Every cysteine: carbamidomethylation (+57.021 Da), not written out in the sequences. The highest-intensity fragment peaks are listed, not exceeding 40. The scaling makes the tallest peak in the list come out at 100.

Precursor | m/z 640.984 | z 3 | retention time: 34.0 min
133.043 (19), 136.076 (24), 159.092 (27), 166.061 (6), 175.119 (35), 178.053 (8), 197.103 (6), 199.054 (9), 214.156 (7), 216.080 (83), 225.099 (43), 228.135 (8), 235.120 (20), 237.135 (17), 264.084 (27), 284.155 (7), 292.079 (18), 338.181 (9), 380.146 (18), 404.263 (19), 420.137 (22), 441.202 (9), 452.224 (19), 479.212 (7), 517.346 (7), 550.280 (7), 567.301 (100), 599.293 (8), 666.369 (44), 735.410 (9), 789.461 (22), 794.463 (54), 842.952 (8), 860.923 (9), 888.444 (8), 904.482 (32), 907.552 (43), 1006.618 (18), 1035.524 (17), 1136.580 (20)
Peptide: SHLNFWTMDGNTLTKR (firm, 99%)
Mods: none; Chemical formula: C84H129N25O25S; Neutral mass: 1919.930 Da; Order not fixed by the main ion series: S1-H2, G10-T12, T14-K15
Assignments: 225.099: b2+; 175.119: y1+; 904.482: y8+; 159.092: W immonium; 789.461: y7+; 1136.580: y10+; 452.224: b4+; 404.263: y3+; 1035.524: y9+; 338.181: b3+; 599.293: b5+; 517.346: y4+; 197.103: a2+
Likely interfering peptide: CMQLTDYVIKVPHSAR (3+), giving 292.079: b2+; 420.137: b3+; 567.301: y5+; 666.369: y6+; 794.463: y7+; 907.552: y8+; 1006.618: y9+

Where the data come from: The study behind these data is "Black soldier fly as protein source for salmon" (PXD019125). The sample was obtained from Salmo salar. Conditions of this sample: material: skin mucus; time: 7 weeks of feeding. Digest: trypsin. Fragmentation was carried out by HCD, with Q Exactive as the instrument.